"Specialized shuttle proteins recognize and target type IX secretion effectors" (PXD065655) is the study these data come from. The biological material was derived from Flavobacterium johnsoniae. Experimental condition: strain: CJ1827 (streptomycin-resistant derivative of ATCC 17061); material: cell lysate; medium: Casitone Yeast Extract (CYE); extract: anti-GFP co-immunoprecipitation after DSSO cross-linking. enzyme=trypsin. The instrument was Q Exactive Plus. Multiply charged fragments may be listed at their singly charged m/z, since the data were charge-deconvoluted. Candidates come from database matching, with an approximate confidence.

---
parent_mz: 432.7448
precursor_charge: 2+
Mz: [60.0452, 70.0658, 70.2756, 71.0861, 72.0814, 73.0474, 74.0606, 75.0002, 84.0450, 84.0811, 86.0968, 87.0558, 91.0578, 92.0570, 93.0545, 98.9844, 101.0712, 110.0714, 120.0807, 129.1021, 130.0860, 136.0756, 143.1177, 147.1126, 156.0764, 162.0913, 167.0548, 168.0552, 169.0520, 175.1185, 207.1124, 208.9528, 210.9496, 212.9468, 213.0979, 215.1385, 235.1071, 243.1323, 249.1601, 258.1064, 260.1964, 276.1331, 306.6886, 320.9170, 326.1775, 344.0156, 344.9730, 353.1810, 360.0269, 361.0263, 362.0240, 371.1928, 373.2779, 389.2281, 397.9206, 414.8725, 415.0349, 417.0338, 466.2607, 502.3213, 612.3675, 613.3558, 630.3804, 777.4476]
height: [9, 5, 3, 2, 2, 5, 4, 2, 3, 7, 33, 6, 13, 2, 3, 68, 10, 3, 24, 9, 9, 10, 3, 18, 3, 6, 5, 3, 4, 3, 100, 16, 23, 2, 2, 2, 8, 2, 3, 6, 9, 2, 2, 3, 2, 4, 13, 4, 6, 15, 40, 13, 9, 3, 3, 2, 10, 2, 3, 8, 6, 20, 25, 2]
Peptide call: SFQELIK - 0.98
Molecular formula: C40H65N9O12
Calculated mass: 863.4753 Da
Bond coverage: 6 of 6
Observed mass: 863.475 Da
Cleavage: one end was not made by the enzyme
Marked peaks: a1 at 60.0452, immonium E-H2O at 84.0450, immonium K-NH3 at 84.0811, immonium L/I at 86.0968, immonium Q at 101.0712, immonium F at 120.0807, y1-H2O at 129.1021, y1-NH3 at 130.0860, y1 at 147.1126, a2 at 207.1124, internal EL-CO at 215.1385, b2 at 235.1071, internal EL at 243.1323, internal QE at 258.1064, y2 at 260.1964, internal FQ at 276.1331, y5-H2O++ at 306.6886, internal QEL-H2O at 353.1810, internal QEL at 371.1928, y3 at 373.2779, y6++ at 389.2281, y4 at 502.3213, y5-H2O at 612.3675, y5-NH3 at 613.3558, y5 at 630.3804, y6 at 777.4476